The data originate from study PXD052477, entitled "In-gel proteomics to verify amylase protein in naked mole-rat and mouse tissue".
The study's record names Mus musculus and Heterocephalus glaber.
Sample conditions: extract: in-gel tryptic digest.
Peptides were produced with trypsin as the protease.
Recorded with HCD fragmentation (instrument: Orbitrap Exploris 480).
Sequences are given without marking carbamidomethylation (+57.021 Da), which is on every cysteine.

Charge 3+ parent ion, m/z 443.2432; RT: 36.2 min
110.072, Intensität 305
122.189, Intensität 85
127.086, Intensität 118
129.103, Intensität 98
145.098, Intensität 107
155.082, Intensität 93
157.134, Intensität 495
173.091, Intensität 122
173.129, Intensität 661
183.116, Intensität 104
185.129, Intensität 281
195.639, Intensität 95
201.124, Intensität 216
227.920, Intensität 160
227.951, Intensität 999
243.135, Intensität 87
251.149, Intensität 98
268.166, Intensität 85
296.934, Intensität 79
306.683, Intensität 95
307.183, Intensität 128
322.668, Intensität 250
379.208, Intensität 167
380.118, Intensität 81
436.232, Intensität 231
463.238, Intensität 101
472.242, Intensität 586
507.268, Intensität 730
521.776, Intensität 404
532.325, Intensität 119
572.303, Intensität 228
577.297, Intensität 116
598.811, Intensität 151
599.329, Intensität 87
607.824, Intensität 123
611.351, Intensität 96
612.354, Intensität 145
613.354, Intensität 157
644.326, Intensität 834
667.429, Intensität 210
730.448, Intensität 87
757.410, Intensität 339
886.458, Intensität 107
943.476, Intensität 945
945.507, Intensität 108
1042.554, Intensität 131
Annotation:
110.072,Imm-H
145.098,int. AT-CO
155.082,int. AT-H2O
157.134,a2
173.091,int. AT
173.129,int. TV-CO
185.129,b2
201.124,int. TV
243.135,int. EL
251.149,int. LH
268.166,b3-H2O
322.668,y5++
379.208,y6++
436.232,y3
463.238,y8-H2O++
472.242,y8++
507.268,y4
521.776,y9++
572.303,y10++
577.297,b11++
598.811,y11-H2O++
607.824,y11++
644.326,y5
757.410,y6
886.458,y7
943.476,y8
945.507,b10-H2O
1042.554,y9
Best candidate: LATVGELHAAW[+3.9949]R, fairly high, 85%
Modifications: oxidation to kynurenine on W11
Calculated monoisotopic mass: 1326.7044 Da
Explained intensity: 73%